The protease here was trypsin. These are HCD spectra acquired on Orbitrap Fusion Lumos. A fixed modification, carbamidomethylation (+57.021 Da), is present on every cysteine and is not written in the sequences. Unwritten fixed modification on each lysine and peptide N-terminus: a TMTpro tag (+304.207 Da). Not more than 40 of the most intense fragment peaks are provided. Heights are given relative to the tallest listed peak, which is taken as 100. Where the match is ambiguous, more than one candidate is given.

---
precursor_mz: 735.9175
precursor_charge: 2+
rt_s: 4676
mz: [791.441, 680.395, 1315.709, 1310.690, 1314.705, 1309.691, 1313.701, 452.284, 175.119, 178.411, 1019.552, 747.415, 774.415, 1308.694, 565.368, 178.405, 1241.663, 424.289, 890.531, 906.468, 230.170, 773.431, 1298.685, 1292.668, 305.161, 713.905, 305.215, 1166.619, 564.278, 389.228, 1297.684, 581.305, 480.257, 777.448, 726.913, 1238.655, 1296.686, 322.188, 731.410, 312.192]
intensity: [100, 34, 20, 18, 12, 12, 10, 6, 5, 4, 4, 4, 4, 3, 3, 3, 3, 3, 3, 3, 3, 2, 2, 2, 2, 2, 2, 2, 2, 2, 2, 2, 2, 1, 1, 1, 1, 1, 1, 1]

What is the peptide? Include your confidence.
FLDPITGTFR (confidence 99%)

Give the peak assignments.
y7 791.44
b3 680.40
b1 452.28
y1 175.12
y9 1019.55
y7-NH3 774.42
b2 565.37
a1 424.29
b5 890.53
y8 906.47
y7-H2O 773.43
y2-NH3 305.16
cleaved tag 305.22
y5-NH3 564.28
y5 581.31
y4 480.26
b4 777.45
p-H2O(2+) 726.91
y2 322.19
int. PIT 312.19

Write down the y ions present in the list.
y1, y2, y4, y5, y7, y8 and y9.

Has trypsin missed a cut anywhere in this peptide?
It has none.

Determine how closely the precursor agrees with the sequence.
The m/z calculates to 735.9174, so the error is +0.1 ppm.